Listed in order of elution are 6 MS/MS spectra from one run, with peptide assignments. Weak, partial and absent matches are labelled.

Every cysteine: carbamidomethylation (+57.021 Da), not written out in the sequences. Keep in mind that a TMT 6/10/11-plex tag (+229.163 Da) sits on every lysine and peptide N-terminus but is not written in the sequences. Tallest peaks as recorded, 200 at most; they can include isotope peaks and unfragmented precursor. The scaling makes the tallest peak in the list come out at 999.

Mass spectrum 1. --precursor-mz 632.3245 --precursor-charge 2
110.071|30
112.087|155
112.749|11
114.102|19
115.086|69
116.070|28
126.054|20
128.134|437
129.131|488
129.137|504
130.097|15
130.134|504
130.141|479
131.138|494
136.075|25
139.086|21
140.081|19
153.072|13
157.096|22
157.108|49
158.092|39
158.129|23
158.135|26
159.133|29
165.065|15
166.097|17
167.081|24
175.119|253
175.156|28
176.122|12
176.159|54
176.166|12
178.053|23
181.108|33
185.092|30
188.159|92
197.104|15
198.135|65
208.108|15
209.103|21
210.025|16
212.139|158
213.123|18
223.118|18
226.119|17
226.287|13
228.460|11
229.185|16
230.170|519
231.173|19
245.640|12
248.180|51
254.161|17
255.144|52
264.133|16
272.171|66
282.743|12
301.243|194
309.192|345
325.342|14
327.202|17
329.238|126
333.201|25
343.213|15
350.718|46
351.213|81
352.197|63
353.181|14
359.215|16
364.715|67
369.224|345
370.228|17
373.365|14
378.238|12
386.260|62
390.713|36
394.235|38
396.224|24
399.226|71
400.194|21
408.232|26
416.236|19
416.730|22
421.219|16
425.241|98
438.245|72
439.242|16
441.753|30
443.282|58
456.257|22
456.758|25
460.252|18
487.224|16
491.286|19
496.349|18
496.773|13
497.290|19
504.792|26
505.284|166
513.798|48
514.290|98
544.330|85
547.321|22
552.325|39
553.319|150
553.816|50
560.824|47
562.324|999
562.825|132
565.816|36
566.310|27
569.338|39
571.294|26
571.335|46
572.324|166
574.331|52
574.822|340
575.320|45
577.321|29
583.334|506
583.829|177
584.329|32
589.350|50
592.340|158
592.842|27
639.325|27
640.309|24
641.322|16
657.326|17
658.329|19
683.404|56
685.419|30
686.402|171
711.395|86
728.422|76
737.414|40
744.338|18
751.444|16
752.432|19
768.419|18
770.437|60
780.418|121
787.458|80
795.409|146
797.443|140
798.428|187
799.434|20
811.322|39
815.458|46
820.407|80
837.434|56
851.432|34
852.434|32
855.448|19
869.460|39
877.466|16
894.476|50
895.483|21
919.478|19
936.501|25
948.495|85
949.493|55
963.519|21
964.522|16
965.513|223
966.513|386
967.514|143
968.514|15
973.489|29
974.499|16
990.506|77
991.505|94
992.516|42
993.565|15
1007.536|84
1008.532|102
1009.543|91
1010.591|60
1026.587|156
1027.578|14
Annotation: 230.170: intact tag | 583.334: prec-H3PO4++ | 129.137: reporter | 130.134: reporter | 131.138: reporter | 129.131: reporter | 130.141: reporter | 128.134: reporter | 175.119: y1 | 112.087: immonium R-NH3 | 711.395: b5-NH3 | 728.422: b5 | 438.245: y4-H3PO4 | 364.715: b5++ | 272.171: y2 | 255.144: y2-NH3 | 157.108: y1-H2O | 158.092: y1-NH3 | 231.173: intact tag isotope | 254.161: y2-H2O | 176.122: y1 isotope
Candidate: ASRSPPS[Phospho]PR, probability 20%; else ASRS[Phospho]PSPPR, probability 10%; else another sequence or form, probability 70%

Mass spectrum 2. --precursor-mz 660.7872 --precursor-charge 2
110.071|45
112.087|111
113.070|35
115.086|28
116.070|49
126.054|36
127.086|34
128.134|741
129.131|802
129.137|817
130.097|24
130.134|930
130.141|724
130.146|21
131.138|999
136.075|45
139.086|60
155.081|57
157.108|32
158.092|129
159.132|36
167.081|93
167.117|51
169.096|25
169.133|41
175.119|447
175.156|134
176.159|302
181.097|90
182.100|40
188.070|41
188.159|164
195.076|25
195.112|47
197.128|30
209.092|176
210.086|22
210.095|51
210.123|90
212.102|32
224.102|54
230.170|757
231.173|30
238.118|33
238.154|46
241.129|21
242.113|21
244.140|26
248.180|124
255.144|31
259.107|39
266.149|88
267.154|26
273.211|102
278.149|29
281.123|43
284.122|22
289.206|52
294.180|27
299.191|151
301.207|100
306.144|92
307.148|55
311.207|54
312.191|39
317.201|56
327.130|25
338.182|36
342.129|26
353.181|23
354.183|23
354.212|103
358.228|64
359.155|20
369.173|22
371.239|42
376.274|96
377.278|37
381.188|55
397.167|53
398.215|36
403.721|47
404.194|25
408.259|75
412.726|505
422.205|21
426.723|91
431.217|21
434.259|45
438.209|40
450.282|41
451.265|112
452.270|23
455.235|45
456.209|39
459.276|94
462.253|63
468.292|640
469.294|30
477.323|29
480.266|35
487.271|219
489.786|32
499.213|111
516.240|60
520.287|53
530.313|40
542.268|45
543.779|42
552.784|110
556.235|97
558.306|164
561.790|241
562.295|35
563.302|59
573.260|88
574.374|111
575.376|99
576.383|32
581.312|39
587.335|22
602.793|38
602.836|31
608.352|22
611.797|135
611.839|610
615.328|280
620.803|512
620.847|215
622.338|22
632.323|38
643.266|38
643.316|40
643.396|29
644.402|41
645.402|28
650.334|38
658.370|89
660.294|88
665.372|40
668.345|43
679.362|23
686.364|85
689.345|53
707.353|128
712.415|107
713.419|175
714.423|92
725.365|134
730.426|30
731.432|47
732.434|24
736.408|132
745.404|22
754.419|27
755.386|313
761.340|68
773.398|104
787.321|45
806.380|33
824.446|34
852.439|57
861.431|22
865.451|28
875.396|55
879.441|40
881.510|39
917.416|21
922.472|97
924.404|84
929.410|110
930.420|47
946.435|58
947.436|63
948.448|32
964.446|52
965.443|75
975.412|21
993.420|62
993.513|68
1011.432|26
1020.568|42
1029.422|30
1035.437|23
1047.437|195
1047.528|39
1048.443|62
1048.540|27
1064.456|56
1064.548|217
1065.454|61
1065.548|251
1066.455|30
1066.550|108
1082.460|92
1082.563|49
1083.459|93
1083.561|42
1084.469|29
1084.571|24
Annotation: no assignments
Candidate: unidentified

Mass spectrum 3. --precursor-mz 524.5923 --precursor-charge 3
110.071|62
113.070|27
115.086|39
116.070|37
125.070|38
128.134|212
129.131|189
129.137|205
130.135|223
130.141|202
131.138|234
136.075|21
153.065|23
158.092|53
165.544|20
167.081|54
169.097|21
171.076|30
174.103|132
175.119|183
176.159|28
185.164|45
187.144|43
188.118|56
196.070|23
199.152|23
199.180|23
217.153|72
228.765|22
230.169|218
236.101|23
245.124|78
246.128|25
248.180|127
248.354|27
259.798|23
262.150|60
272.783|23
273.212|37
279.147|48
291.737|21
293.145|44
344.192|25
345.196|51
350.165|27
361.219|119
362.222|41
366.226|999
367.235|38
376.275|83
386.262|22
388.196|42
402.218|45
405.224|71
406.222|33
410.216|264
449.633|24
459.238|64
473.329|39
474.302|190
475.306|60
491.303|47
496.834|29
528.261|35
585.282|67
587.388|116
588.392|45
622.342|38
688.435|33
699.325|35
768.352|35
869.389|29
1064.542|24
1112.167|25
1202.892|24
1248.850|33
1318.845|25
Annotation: 131.138: reporter | 130.135: reporter | 230.169: intact tag | 128.134: reporter | 129.137: reporter | 130.141: reporter | 474.302: y4 | 129.131: reporter | 175.119: y1 | 361.219: y3 | 587.388: y5 | 245.124: y2-NH3 | 585.282: b5-H3PO4 | 459.238: b3 | 475.306: y4 isotope | 262.150: y2 | 158.092: y1-NH3 | 345.196: b1 | 588.392: y5 isotope | 402.218: b2 | 362.222: y3 isotope | 699.325: b6-H3PO4 | 528.261: b4-H3PO4 | 688.435: y6 | 246.128: y2-NH3 isotope | 344.192: y3-NH3
Candidate: DGGS[Phospho]GNSTIIVSR, probability 95%
Calculated monoisotopic mass: 1570.7555 Da

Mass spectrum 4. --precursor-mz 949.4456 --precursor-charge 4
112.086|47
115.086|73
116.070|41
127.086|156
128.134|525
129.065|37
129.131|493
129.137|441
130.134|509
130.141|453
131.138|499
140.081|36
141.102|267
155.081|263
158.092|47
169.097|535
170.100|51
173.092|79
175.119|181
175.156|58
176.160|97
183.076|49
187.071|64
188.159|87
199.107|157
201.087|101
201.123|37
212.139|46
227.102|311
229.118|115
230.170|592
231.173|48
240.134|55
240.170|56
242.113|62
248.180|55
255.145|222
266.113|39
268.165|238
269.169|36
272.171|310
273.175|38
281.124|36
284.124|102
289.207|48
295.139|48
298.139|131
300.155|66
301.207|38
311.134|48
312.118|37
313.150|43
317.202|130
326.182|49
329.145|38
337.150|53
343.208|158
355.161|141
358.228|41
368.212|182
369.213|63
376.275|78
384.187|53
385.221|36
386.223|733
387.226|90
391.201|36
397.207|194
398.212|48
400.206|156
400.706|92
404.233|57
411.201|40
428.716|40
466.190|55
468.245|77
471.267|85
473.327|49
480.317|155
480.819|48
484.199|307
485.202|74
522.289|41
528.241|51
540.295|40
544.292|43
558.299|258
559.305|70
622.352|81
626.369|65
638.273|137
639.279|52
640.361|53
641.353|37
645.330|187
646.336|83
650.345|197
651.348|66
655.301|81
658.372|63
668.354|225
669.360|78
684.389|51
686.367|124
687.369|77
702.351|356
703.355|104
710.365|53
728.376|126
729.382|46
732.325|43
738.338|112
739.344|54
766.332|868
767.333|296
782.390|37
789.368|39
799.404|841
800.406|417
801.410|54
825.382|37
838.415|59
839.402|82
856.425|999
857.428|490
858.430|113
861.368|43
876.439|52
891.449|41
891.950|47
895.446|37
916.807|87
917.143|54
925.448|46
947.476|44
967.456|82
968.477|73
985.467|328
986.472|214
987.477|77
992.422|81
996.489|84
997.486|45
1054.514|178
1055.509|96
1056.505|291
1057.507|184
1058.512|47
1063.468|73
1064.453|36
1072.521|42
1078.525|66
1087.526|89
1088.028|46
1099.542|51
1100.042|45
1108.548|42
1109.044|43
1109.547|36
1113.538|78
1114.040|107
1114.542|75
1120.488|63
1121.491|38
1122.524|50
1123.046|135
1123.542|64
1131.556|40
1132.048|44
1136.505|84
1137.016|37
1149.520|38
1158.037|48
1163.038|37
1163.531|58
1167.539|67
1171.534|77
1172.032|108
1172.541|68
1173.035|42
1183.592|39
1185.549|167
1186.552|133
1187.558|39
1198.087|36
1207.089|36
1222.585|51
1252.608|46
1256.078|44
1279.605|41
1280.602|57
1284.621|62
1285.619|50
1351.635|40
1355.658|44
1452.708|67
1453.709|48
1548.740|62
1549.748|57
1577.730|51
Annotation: no assignments
Candidate: unidentified

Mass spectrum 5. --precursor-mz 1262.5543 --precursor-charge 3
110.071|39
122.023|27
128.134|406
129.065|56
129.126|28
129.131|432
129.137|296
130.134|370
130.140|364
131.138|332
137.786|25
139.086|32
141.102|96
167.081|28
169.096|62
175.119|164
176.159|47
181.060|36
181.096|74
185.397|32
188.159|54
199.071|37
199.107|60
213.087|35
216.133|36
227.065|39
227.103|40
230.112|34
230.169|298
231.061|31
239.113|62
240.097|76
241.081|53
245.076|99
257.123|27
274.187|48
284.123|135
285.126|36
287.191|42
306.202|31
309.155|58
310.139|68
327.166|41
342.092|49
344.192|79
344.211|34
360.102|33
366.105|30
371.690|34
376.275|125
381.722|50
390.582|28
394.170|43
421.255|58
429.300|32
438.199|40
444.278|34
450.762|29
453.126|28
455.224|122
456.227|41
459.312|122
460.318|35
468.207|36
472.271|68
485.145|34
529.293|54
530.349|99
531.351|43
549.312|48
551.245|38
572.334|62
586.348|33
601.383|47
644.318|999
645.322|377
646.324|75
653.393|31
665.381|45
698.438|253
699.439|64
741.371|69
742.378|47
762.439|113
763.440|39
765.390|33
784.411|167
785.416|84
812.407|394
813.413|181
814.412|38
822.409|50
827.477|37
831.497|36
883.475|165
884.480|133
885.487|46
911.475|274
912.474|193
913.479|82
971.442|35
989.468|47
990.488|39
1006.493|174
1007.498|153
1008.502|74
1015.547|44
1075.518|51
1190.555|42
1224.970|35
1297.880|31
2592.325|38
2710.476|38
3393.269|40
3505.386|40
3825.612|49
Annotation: no assignments
Candidate: unknown

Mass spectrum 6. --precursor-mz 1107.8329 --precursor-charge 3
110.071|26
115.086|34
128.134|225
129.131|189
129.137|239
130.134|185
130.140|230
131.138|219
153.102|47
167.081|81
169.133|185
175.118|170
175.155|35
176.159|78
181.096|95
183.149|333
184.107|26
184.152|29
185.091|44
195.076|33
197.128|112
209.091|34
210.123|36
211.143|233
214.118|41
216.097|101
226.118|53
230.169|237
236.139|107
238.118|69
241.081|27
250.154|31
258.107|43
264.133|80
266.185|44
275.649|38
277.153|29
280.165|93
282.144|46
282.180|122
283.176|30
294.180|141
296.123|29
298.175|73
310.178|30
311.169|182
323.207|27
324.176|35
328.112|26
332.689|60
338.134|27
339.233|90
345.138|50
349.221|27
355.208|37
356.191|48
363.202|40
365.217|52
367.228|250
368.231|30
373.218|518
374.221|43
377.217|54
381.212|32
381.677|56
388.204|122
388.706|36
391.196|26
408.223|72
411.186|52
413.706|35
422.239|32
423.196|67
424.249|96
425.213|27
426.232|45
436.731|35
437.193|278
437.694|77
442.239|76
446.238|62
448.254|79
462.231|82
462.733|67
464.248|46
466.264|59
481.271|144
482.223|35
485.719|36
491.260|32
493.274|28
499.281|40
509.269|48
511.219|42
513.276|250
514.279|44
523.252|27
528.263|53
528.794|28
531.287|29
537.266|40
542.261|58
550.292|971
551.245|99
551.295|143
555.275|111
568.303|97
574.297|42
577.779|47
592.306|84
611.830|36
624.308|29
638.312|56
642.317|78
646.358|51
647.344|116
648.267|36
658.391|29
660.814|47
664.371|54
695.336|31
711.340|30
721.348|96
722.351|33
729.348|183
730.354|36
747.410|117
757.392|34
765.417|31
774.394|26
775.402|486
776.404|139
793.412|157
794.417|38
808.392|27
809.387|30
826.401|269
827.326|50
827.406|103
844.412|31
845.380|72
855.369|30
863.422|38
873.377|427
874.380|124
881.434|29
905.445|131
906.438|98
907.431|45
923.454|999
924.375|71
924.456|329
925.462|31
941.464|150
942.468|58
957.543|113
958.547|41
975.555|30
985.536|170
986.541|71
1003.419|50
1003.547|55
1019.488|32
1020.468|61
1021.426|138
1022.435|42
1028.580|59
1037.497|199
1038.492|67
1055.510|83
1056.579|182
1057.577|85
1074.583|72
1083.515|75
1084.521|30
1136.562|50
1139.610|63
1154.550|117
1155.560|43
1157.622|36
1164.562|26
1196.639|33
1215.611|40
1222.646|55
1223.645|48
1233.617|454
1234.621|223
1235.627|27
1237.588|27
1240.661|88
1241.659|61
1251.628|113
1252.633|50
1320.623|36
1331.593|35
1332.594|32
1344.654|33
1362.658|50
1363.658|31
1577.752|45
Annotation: no assignments
Candidate: no reliable match

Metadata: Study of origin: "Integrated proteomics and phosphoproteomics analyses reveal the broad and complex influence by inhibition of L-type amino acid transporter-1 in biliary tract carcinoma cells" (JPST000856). Sample from Homo sapiens. Sample details: strain: KKU-213; material: biliary tract cancer cells; extract: IMAC phosphopeptide enrichment. The proteins underwent trypsin digestion. Acquisition instrument: Q Exactive.